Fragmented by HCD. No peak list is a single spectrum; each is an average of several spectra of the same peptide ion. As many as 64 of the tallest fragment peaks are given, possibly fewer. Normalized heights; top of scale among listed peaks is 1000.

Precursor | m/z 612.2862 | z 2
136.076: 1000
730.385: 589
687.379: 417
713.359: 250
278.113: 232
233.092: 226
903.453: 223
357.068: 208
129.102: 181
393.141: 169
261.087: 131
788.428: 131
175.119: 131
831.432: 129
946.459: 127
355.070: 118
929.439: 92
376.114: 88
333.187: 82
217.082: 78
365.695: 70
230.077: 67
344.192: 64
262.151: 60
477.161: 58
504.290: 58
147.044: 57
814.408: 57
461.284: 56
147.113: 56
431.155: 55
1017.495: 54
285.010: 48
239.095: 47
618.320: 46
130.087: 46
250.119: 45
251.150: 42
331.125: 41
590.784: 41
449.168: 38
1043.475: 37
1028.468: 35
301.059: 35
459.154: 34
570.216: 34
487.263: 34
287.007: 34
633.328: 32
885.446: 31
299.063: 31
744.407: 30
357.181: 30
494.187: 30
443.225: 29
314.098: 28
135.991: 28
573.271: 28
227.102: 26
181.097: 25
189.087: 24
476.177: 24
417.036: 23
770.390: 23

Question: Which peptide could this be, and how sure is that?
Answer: YNDTPEK(carb)ASR
Reliability: secure

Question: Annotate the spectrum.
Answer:
m/z 136.076: imm Y
m/z 175.119: y1
m/z 189.087: DT-CO internal
m/z 217.082: DT internal
m/z 227.102: PE internal
m/z 230.077: ND internal
m/z 250.119: a2
m/z 261.087: b2-NH3
m/z 262.151: y2
m/z 278.113: b2
m/z 331.125: NDT internal
m/z 333.187: y3
m/z 357.181: y6-NH3 2+
m/z 365.695: y6 2+
m/z 376.114: b3-NH3
m/z 393.141: b3
m/z 476.177: b4-H2O
m/z 477.161: b4-NH3
m/z 487.263: y4-NH3
m/z 494.187: b4
m/z 504.290: y4
m/z 633.328: y5
m/z 713.359: y6-NH3
m/z 730.385: y6
m/z 814.408: y7-NH3
m/z 831.432: y7
m/z 929.439: y8-NH3
m/z 946.459: y8
m/z 1043.475: y9-NH3

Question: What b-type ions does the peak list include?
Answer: b2, b3 and b4.

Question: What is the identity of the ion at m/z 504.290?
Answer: The annotation at m/z 504.290 is y4, which stands for the last 4 residues (KASR), charge 1+.